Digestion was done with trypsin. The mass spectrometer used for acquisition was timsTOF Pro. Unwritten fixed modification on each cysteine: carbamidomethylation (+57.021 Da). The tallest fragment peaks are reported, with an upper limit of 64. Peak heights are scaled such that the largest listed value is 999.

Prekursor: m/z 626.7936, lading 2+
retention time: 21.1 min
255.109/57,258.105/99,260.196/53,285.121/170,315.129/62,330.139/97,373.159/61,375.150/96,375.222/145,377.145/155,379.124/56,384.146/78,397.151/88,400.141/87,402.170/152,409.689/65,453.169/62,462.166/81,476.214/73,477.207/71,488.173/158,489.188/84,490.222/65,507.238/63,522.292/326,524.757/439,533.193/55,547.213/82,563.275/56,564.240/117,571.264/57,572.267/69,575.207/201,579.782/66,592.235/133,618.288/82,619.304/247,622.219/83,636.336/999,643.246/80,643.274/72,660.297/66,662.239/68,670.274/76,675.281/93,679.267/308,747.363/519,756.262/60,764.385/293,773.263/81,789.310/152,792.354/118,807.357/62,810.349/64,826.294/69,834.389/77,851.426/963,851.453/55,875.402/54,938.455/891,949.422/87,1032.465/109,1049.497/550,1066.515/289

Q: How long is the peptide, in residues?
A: The peptide is 11 residues long.

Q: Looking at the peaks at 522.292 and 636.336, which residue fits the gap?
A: The spacing comes out at 114.044. That corresponds to asparagine (N), residue mass 114.043.

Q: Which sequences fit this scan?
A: GEQSSQNFDIK (prob. 0.99)

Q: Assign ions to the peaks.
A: int EQ = 258.105; y2 = 260.196; b3 = 315.129; int SQN = 330.139; y3 = 375.222; int NFD = 377.145; b4-H2O = 384.146; int SQNF = 477.207; b5 = 489.188; y4 = 522.292; y9-H2O++ = 524.757; precursor-NH3++ = 618.288; y5-NH3 = 619.304; y5 = 636.336; y6-NH3 = 747.363; y6 = 764.385; y7-NH3 = 834.389; y7 = 851.426; y8 = 938.455; y9-NH3 = 1049.497; y9 = 1066.515

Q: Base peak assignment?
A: The m/z 636.336 peak is y5, meaning the last 5 residues (NFDIK), charge 1+.

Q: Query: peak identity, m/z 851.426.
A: Peak m/z 851.426 -> y7: the last 7 residues (SQNFDIK), charge 1+.

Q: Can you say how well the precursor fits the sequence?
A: Expected m/z 626.7938; deviation -0.4 ppm.

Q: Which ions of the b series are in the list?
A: b3 and b5.